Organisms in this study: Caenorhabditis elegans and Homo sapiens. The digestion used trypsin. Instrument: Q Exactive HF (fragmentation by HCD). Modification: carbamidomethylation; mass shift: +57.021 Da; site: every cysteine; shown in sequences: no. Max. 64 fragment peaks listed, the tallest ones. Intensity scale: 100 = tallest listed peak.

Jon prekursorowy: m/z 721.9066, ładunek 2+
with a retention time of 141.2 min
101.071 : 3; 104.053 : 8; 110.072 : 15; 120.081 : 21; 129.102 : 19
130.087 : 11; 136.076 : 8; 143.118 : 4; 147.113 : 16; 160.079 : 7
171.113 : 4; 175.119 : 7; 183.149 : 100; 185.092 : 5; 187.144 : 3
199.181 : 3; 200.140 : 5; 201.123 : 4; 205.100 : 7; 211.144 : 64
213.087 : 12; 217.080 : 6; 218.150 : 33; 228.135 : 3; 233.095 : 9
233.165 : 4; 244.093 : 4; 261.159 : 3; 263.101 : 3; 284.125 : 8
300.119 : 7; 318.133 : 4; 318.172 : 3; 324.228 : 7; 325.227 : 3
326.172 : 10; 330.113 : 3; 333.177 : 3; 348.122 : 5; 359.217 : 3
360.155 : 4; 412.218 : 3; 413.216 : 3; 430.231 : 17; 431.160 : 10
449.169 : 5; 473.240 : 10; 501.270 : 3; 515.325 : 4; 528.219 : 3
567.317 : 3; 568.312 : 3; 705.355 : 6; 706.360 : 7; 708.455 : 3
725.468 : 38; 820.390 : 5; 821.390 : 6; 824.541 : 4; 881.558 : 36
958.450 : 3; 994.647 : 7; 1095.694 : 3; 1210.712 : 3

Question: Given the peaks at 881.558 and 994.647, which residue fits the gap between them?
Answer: The gap amounts to 113.089; the matching residue is leucine or isoleucine (L/I) at residue mass 113.084.

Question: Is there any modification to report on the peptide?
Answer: None to report.

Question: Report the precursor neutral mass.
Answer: From (m/z − 1.00728) × 2 we get 1441.799 Da.

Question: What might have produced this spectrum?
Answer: MTDTIGVPILLNR, probability 99%

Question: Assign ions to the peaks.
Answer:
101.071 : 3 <?>; 104.053 : 8 <imm. M>; 110.072 : 15 <?>; 120.081 : 21 <?>; 129.102 : 19 <?>
130.087 : 11 <?>; 136.076 : 8 <?>; 143.118 : 4 <?>; 147.113 : 16 <?>; 160.079 : 7 <?>
171.113 : 4 <?>; 175.119 : 7 <y1>; 183.149 : 100 <?>; 185.092 : 5 <?>; 187.144 : 3 <?>
199.181 : 3 <?>; 200.140 : 5 <?>; 201.123 : 4 <?>; 205.100 : 7 <a2>; 211.144 : 64 <?>
213.087 : 12 <?>; 217.080 : 6 <?>; 218.150 : 33 <?>; 228.135 : 3 <?>; 233.095 : 9 <b2>
233.165 : 4 <?>; 244.093 : 4 <?>; 261.159 : 3 <?>; 263.101 : 3 <?>; 284.125 : 8 <?>
300.119 : 7 <internal TDT-H2O>; 318.133 : 4 <internal TDT>; 318.172 : 3 <?>; 324.228 : 7 <internal PIL>; 325.227 : 3 <?>
326.172 : 10 <?>; 330.113 : 3 <b3-H2O>; 333.177 : 3 <?>; 348.122 : 5 <b3>; 359.217 : 3 <?>
360.155 : 4 <?>; 412.218 : 3 <?>; 413.216 : 3 <?>; 430.231 : 17 <?>; 431.160 : 10 <b4-H2O>
449.169 : 5 <b4>; 473.240 : 10 <?>; 501.270 : 3 <?>; 515.325 : 4 <y4>; 528.219 : 3 <?>
567.317 : 3 <?>; 568.312 : 3 <?>; 705.355 : 6 <?>; 706.360 : 7 <?>; 708.455 : 3 <?>
725.468 : 38 <y6>; 820.390 : 5 <?>; 821.390 : 6 <?>; 824.541 : 4 <y7>; 881.558 : 36 <y8>
958.450 : 3 <?>; 994.647 : 7 <y9>; 1095.694 : 3 <y10>; 1210.712 : 3 <y11>

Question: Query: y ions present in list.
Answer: y1, y4, y6, y7, y8, y9, y10 and y11.

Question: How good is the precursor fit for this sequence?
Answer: The mass error is +1.6 ppm, as the calculated m/z is 721.9054.

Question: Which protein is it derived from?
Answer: Asparagine--tRNA ligase, cytoplasmic (nars-1, Q19722, Caenorhabditis elegans), residues 424 to 436.